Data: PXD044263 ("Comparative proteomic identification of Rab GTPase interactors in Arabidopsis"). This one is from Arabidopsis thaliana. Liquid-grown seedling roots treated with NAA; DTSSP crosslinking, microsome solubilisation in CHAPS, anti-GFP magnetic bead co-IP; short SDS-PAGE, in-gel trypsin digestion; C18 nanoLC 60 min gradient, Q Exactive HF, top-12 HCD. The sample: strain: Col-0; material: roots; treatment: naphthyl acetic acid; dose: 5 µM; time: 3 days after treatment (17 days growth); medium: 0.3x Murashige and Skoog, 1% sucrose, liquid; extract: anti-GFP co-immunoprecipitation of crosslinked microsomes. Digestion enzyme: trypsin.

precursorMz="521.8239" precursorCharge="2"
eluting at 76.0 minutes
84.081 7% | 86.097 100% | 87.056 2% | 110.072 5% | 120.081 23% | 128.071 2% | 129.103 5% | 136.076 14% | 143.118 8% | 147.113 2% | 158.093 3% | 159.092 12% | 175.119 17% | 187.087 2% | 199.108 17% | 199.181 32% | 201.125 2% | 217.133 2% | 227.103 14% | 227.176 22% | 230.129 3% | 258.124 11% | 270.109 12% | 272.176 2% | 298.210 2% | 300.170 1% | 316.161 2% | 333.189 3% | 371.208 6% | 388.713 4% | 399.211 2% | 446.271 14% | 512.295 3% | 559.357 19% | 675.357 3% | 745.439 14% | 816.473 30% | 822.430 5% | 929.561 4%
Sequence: ILAWIISAR
Confidence in the match: high
Competing matches: none found
Modified residues: none
Molecular formula: C50H83N13O11
Theoretical neutral mass: 1041.6335 Da
Error: -0.2 ppm
Intensity explained: 69%
Backbone bonds with an ion: 7 of 8
Measured neutral mass: 1041.633 Da
Explained peaks: 86.097 -> immonium L/I; 158.093 -> y1-NH3; 159.092 -> immonium W; 175.119 -> y1; 199.181 -> a2; 201.125 -> internal IS; 227.176 -> b2; 230.129 -> internal AW-CO; 258.124 -> internal AW; 272.176 -> internal WI-CO; 298.210 -> b3; 300.170 -> internal WI; 316.161 -> y3-NH3; 333.189 -> y3; 371.208 -> internal LAW; 446.271 -> y4; 559.357 -> y5; 745.439 -> y6; 816.473 -> y7; 929.561 -> y8